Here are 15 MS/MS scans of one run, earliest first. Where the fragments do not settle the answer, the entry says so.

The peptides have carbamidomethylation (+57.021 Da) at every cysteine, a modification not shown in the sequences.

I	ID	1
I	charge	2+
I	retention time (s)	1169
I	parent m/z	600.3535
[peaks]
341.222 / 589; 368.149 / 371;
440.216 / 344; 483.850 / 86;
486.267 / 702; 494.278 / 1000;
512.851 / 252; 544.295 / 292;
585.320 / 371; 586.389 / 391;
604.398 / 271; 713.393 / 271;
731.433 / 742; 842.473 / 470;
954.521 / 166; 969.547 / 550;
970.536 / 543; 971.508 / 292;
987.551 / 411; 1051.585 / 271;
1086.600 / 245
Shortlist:
* IVQQEVDKIK (prob. 90%)
Modifications: none; Share of listed intensity explained: 44%; Stretches of unproven order: I1-V2, E5-K10
Fragment assignments: 494.278 [y8++], 731.433 [y6+], 341.222 [b3+], 969.547 [y8-H2O+], 842.473 [y7-NH3+], 987.551 [y8+]

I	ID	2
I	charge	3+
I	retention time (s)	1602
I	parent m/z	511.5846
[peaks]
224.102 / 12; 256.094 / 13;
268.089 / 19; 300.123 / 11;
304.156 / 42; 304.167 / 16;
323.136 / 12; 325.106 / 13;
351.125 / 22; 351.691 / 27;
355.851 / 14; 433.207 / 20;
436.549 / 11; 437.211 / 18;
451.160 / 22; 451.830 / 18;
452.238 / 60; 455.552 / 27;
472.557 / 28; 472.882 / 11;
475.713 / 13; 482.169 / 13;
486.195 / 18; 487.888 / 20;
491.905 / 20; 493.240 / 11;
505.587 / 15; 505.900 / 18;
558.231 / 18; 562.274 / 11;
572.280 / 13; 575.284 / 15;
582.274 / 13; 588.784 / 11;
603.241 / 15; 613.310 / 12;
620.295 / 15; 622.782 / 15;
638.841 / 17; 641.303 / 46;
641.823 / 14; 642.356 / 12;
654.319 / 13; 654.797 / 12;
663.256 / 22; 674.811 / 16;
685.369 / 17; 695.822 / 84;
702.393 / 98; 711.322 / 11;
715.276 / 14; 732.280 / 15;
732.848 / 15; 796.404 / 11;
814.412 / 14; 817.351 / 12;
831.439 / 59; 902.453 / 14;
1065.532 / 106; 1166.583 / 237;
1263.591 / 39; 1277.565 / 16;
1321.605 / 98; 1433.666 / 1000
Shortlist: no confident match

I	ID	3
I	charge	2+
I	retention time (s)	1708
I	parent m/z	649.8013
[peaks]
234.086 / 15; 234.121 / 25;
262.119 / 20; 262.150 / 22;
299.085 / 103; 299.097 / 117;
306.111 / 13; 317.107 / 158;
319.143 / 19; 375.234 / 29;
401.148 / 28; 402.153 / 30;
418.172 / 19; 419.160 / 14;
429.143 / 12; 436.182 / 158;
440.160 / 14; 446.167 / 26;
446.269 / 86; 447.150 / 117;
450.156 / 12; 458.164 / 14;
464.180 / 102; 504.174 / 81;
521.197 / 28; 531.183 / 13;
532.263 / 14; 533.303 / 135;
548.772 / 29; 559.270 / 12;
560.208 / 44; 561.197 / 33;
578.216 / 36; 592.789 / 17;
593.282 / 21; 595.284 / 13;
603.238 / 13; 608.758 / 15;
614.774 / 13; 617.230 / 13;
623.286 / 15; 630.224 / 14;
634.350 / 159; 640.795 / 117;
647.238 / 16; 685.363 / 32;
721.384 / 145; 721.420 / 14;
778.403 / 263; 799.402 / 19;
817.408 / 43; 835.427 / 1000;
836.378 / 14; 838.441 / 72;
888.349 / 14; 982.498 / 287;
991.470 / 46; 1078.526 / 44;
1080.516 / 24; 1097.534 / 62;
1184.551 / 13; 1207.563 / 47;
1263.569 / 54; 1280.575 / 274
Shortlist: none found

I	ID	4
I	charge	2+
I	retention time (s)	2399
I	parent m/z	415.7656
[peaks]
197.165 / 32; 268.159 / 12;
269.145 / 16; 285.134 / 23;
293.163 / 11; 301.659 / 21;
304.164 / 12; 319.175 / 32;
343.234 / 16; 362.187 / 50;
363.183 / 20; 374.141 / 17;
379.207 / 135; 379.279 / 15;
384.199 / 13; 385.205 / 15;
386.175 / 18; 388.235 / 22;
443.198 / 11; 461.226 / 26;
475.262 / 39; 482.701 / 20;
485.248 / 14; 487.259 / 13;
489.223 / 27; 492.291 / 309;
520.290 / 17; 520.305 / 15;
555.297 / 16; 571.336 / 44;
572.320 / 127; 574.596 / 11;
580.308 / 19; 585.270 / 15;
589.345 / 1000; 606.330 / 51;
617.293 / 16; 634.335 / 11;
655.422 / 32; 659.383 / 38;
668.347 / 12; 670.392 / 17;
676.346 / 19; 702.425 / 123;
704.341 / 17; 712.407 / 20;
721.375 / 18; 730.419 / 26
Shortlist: unknown

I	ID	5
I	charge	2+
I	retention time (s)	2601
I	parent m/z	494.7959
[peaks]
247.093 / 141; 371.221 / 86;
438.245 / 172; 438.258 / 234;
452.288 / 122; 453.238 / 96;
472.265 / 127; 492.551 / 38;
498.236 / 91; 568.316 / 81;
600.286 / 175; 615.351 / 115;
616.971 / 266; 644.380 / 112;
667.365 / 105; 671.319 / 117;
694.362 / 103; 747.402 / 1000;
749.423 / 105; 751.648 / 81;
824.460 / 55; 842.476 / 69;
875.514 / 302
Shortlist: not identified

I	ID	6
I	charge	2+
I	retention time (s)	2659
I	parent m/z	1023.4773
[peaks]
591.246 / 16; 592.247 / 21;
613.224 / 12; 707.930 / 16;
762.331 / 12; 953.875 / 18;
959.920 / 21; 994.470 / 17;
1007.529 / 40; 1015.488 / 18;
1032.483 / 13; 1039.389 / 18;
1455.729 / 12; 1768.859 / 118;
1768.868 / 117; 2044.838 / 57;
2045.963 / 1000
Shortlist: unassigned

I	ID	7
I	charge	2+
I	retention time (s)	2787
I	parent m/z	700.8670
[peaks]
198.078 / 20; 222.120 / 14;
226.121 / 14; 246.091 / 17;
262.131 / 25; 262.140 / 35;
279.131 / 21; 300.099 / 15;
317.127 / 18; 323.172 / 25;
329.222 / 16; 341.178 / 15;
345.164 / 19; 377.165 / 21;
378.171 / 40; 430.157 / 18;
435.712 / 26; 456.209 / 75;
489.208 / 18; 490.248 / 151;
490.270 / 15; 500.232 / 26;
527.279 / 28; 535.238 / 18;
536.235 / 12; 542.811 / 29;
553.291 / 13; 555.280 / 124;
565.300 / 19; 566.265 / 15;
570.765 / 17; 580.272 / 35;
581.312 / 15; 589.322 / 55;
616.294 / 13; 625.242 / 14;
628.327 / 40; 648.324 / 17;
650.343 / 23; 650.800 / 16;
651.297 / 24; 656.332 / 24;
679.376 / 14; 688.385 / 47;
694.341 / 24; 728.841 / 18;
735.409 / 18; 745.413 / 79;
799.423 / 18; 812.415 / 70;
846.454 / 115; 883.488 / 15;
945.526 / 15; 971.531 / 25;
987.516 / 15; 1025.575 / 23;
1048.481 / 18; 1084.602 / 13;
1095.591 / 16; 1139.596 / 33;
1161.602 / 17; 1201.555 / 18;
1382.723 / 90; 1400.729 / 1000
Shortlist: no confident match

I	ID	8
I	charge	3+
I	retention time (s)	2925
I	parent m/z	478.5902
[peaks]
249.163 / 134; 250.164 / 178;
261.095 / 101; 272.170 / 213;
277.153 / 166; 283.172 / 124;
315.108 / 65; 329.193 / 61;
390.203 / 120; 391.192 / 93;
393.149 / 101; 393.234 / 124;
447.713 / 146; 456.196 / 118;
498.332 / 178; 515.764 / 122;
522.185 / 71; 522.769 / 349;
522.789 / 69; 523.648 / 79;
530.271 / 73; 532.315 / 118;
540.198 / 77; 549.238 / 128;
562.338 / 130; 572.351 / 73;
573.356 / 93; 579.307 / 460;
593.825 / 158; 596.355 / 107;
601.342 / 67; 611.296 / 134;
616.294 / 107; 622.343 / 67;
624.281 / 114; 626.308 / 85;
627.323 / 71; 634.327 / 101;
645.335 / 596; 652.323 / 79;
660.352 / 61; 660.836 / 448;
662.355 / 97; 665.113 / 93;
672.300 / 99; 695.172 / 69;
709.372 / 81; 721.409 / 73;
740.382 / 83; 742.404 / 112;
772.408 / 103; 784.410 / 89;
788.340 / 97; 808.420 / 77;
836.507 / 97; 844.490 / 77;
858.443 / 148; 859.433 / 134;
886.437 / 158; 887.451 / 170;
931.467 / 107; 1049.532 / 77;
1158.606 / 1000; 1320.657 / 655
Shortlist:
* IYLNERPFEPR (prob. 95%)
Modifications: none; Share of listed intensity explained: 37%; Stretches of unproven order: N4-R6, P7-E9, P10-R11
Fragment assignments: 1320.657 [y10+], 645.335 [y5+], 579.307 [y9++], 660.836 [y10++], 522.769 [y8++], 272.170 [y2+], 277.153 [b2+], 249.163 [a2+], 616.294 [b5-NH3+], 772.408 [b6-NH3+], 784.410 [y6-NH3+], 652.323 [y10-NH3++], 530.271 [y4-H2O+], 627.323 [y5-H2O+]

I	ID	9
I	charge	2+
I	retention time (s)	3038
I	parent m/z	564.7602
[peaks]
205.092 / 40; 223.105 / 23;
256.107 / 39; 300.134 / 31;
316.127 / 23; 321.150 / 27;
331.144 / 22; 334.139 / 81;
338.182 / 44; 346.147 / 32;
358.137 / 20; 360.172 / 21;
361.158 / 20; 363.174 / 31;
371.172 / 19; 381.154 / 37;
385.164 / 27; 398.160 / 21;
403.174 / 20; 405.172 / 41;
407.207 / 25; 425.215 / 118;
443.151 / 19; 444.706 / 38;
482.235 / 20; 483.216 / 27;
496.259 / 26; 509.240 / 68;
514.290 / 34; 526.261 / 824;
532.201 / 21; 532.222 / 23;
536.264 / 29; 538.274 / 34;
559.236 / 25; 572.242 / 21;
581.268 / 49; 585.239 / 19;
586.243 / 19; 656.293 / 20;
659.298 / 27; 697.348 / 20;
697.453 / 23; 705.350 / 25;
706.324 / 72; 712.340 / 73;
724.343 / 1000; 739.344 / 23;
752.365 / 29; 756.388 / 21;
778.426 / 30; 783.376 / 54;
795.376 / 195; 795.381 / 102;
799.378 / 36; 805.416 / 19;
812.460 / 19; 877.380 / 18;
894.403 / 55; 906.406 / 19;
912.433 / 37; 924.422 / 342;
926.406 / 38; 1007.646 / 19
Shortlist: not identified

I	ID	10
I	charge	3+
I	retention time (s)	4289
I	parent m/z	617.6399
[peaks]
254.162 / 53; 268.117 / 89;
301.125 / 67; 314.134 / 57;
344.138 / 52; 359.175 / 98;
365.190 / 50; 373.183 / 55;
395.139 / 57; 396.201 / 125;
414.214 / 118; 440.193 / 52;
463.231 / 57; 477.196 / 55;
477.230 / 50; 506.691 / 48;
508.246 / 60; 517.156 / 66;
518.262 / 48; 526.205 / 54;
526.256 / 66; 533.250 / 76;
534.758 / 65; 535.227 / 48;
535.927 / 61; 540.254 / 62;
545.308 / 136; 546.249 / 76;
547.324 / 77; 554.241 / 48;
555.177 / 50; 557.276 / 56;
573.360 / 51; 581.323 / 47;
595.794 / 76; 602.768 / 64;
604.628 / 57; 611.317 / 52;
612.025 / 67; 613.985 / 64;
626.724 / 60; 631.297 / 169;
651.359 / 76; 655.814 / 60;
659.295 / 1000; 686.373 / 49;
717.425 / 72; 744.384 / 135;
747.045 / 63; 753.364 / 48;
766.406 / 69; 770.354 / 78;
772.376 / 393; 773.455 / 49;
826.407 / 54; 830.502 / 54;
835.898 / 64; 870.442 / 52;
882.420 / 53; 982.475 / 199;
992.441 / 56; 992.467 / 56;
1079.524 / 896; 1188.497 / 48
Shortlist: unknown

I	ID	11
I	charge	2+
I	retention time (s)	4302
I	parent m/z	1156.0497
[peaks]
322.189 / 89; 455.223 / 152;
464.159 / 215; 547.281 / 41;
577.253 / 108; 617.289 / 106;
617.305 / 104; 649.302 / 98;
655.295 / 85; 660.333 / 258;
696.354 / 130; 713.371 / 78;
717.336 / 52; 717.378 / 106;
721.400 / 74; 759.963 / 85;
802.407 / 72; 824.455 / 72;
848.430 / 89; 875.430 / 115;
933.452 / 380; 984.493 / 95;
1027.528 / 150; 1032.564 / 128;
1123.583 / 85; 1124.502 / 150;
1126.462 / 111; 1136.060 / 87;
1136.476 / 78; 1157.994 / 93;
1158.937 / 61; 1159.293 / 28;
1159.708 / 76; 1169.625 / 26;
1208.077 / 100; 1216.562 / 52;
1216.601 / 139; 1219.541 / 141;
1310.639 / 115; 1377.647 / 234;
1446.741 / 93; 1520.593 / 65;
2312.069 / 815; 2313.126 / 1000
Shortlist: unassigned

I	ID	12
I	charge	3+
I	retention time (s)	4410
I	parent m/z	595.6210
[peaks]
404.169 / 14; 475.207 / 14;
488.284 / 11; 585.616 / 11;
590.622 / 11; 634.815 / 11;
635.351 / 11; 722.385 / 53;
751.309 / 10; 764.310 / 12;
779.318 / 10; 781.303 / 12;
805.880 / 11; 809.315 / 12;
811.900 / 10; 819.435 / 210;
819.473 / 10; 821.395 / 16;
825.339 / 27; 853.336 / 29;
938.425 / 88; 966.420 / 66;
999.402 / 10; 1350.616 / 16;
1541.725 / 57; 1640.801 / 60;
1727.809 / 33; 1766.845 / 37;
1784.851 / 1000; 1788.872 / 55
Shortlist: no reliable match

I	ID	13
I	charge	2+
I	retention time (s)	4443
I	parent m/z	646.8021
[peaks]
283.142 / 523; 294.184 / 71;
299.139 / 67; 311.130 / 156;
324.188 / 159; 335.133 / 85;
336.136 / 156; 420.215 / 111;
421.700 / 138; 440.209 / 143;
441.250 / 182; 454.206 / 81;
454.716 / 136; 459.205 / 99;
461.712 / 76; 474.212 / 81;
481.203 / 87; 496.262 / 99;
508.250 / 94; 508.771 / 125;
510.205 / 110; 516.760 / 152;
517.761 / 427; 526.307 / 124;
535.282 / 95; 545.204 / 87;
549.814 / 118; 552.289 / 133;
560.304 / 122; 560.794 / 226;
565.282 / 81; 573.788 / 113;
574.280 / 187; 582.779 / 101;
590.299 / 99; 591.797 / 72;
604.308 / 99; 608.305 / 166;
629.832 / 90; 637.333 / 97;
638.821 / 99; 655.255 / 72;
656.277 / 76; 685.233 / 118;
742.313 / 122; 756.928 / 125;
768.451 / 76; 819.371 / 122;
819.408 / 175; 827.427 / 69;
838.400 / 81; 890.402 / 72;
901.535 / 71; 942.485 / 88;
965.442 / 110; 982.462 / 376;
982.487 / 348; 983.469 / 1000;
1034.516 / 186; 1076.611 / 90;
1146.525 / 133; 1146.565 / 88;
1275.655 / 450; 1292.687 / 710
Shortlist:
* YFYWSRNEK (prob. 30%)
* something else (prob. 70%)
Fragment assignments: 283.142 [a2+], 982.462 [y7+], 819.408 [y6+], 965.442 [y7-NH3+], 474.212 [b3+], 565.282 [y8++]

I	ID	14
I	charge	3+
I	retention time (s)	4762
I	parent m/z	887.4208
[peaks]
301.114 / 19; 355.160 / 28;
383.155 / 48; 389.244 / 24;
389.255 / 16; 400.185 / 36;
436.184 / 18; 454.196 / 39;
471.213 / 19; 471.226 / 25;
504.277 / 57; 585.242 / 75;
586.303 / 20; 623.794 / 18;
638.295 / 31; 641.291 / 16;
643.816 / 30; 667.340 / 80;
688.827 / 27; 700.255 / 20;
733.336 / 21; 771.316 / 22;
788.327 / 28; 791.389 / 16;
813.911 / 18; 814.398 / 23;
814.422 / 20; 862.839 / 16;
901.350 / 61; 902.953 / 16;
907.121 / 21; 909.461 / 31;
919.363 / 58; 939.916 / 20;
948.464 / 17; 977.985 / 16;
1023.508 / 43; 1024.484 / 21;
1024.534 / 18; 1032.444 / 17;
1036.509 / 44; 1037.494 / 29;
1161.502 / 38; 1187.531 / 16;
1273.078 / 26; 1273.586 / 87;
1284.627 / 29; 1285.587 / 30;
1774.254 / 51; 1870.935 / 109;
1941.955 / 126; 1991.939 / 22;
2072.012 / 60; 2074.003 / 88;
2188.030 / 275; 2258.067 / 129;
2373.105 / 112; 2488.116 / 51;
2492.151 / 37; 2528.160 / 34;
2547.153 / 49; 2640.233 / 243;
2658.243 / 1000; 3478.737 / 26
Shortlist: unassigned
Several fragments fit a peptide of similar m/z: LGDNADMAMIELVDFNELYNGGKK [z=3] - 400.185 [b4+], 788.327 [b8+], 919.363 [b9+], 1032.444 [b10+], 1284.627 [y11+], 2072.012 [y18+]

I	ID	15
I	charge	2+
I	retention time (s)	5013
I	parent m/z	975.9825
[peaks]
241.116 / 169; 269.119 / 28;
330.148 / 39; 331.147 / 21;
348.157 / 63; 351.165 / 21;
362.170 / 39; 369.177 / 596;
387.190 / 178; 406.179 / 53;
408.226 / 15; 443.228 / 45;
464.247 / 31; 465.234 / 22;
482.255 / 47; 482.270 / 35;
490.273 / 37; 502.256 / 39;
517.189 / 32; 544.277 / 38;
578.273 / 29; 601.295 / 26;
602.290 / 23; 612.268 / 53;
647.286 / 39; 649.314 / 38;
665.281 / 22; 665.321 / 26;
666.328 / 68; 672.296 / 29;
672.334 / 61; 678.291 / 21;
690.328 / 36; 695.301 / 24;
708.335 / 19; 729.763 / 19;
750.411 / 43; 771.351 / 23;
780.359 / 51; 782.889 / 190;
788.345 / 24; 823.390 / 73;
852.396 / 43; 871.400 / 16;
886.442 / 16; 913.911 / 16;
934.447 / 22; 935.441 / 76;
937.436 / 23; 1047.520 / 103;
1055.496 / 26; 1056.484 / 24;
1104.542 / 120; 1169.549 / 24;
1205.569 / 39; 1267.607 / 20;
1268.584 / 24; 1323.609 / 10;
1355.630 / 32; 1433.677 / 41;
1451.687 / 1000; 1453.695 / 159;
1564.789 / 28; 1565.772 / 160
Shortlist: unassigned

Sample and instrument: This sample is of Flavobacterium johnsoniae origin. Recorded for this sample: medium: CYE medium. The protease used was trypsin. Data acquired on timsTOF Pro.